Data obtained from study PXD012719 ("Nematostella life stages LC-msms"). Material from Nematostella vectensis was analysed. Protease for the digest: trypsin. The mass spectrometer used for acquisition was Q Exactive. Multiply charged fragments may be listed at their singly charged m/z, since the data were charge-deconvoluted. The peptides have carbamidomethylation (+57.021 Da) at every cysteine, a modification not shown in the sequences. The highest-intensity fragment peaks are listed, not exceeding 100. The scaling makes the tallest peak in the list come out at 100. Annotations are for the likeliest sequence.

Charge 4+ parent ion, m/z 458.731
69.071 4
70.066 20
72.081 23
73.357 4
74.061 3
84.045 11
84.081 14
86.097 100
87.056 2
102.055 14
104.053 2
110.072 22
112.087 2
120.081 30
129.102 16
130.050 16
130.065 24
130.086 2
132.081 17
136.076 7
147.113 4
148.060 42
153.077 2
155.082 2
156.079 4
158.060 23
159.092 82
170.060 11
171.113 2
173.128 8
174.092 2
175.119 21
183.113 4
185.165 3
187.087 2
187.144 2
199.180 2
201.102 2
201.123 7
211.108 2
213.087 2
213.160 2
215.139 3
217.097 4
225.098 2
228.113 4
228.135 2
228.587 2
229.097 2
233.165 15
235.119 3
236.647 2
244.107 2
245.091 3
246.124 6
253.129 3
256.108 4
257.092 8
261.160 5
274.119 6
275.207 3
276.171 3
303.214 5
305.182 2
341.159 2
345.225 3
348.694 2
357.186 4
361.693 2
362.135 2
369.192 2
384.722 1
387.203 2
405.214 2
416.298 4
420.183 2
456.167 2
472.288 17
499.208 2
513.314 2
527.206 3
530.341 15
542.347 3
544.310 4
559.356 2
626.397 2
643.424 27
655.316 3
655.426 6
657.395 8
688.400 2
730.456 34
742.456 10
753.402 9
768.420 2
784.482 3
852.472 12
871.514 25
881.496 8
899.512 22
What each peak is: y1 (175.119), y4 (472.288), y4++ (236.647), y6++ (348.694), y7 (753.402), y8 (852.472), b4 (456.167), b4++ (228.587), b5 (527.206), y4-NH3++ (228.135), a5 (499.208), internal PGW (341.159), immonium P (70.066), immonium V (72.081), immonium T (74.061), immonium L/I (86.097), immonium H (110.072), immonium R-NH3 (112.087), immonium W (159.092)
Possible sequences: {"CGTHAPGWIVGSHPSLR": "99%"}
Modified residues: only the fixed ones | Chemical formula: C80H122N26O22S | Share of listed intensity explained: 36% | Precursor neutral mass: 1830.895 Da